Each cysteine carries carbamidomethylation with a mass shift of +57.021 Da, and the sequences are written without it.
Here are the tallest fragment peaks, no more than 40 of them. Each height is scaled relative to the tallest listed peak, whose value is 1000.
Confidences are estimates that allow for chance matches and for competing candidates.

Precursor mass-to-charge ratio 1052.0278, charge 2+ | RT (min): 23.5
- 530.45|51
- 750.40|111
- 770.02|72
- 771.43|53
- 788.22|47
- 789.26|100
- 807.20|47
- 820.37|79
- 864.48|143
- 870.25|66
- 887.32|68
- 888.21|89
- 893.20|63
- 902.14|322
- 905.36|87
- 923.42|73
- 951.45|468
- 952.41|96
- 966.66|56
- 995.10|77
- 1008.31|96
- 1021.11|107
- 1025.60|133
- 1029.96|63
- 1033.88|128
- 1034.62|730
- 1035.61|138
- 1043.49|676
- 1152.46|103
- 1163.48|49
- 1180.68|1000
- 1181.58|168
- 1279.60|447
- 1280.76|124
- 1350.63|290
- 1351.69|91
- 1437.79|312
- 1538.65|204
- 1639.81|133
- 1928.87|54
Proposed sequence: NGEYTTSAVKTSNGYEIIR (confident, 99%)
Mods: none
Monoisotopic mass: 2102.0280 Da
Mass error: +6.2 ppm
Intensity explained: 65%
Cleavages seen: 14 of 18
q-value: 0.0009
Protein's organism: Lactiplantibacillus plantarum
Stretches of unproven order: K10-T11, G14-Y15, E16-I18
Assignments: 530.45 [y4]; 750.40 [y6 +GY]; 864.48 [y7 +N]; 951.45 [y8 +S]; 1180.68 [y10 +KT]; 1279.60 [y11 +V]; 1350.63 [y12 +A]; 1437.79 [y13 +S]; 1538.65 [y14 +T]; 770.02 [y14(2+)]; 1639.81 [y15 +T]; 820.37 [y15(2+)]; 902.14 [y16(2+) +Y]; 966.66 [y17(2+) +E]; 995.10 [y18(2+) +G]; 923.42 [b9]; 1152.46 [b11 +KT]; 1928.87 [b18]; 1163.48 [y10-17]; 893.20 [y16-18(2+)]; 807.20 [b8-17]; 905.36 [b9-18]; 952.41 [y8 M+1]; 1181.58 [y10 M+1]; 1280.76 [y11 M+1]; 1351.69 [y12 M+1]

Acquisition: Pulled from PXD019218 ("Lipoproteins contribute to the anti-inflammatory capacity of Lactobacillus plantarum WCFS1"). Derived from Lactiplantibacillus plantarum WCFS1. Culture supernatant proteins TCA-precipitated, SDS-PAGE, five gel slices per sample, in-gel trypsin digestion, C18 cleanup, nanoLC (EASY-nLC) on LTQ Orbitrap XL, label-free quantitation. Experimental condition: strain: WCFS1; material: culture supernatant proteins; medium: chemically defined medium; extract: TCA precipitation, SDS-PAGE gel slices; genotype: lgt deletion mutant; fraction: gel slice 5. Protein cleavage by trypsin. The spectra were recorded with CID fragmentation. Fragments were measured at unit resolution, so match them within 0.5 m/z.